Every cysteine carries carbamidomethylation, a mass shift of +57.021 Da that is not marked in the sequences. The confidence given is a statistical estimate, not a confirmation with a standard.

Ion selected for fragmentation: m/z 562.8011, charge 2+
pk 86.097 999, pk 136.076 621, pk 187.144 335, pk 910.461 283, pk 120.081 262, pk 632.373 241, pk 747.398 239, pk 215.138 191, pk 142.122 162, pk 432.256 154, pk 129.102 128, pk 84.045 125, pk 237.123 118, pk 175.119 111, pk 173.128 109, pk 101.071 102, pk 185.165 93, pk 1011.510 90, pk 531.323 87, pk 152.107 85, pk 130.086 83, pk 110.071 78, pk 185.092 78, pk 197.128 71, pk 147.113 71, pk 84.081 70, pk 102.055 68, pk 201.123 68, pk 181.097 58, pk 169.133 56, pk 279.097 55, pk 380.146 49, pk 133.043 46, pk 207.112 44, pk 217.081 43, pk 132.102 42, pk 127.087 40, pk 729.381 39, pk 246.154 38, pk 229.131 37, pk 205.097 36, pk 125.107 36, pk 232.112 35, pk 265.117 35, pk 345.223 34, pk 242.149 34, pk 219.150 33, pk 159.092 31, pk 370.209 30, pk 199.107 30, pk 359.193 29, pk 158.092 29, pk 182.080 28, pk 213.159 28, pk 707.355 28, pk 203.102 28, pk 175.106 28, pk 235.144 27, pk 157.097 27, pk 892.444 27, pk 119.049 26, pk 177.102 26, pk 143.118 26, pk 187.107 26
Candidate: LTYDTVSVAR (almost certain, 99%)
Modifications: none
Precursor mass error: +0.3 ppm
Share of listed intensity explained: 65%
Backbone bonds with an ion: 9 of 9
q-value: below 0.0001
From protein: IgGFc-binding protein (si:dkey-65b12.6, A0A8M6YYG1)
Fragment annotation:
m/z 86.10: immonium L/I
m/z 136.08: immonium Y
m/z 158.09: y1-17
m/z 173.13: internal TV-28
m/z 175.12: y1
m/z 187.11: internal VS
m/z 187.14: a2
m/z 197.13: b2-18
m/z 201.12: internal TV
m/z 215.14: b2
m/z 217.08: internal DT
m/z 229.13: y2-17
m/z 237.12: internal TY-28
m/z 246.15: y2
m/z 265.12: internal TY
m/z 279.10: internal YD
m/z 345.22: y3
m/z 380.15: internal TYD
m/z 432.26: y4
m/z 531.32: y5
m/z 632.37: y6
m/z 729.38: y7-18
m/z 747.40: y7
m/z 892.44: y8-18
m/z 910.46: y8
m/z 1011.51: y9

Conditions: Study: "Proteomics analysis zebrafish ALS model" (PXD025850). Organism(s): Danio rerio. Recorded for this sample: material: whole larvae; time: 6 days post fertilization. Peptides were generated by digestion with trypsin. Source instrument: Q Exactive.